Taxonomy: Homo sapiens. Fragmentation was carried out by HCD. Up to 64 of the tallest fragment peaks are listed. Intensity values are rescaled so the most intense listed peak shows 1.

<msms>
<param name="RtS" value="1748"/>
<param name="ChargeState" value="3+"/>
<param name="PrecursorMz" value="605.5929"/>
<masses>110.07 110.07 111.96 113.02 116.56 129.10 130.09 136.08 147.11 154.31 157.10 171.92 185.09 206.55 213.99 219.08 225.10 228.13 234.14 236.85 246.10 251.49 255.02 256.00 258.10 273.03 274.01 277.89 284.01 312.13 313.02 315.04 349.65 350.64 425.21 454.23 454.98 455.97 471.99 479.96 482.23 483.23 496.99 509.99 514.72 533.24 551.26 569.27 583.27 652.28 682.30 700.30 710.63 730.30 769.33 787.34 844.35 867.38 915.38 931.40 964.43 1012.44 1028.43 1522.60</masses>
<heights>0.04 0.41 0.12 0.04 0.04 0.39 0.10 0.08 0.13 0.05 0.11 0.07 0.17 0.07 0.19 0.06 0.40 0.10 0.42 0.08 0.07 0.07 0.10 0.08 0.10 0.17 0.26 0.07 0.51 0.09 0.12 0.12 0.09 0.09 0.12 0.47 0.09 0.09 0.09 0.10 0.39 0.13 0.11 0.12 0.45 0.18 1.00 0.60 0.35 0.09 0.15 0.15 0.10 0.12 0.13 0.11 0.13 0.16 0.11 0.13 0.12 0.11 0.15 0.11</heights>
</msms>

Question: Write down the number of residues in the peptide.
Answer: A total of 17 residues.

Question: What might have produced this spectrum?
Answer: HSSLGSMSPSNM[+15.9949]EGYSK (confident)

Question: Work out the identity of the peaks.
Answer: Imm-H = 110.07 | y1-H2O+ = 129.10 | y1-NH3+ = 130.09 | Imm-Y = 136.08 | y1+ = 147.11 | int. SP-CO = 157.10 | int. SP = 185.09 | int. SM = 219.08 | b2+ = 225.10 | y2+ = 234.14 | b3+ = 312.13 | b4+ = 425.21 | y4+ = 454.23 | b5+ = 482.23 | y9++ = 514.72 | b6-H2O+ = 551.26 | b6+ = 569.27 | y5+ = 583.27 | b7-H2O+ = 682.30 | b7+ = 700.30 | y6+ = 730.30 | b8-H2O+ = 769.33 | b8+ = 787.34 | y7+ = 844.35 | y8-CH4SO+ = 867.38 | y9-CH4SO+ = 964.43 | y9+ = 1028.43

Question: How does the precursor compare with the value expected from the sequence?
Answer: The m/z should be 605.5943 in theory, so the error is -2.3 ppm.

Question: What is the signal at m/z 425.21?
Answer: The ion b4+ accounts for m/z 425.21: the first 4 residues (HSSL), charge 1+.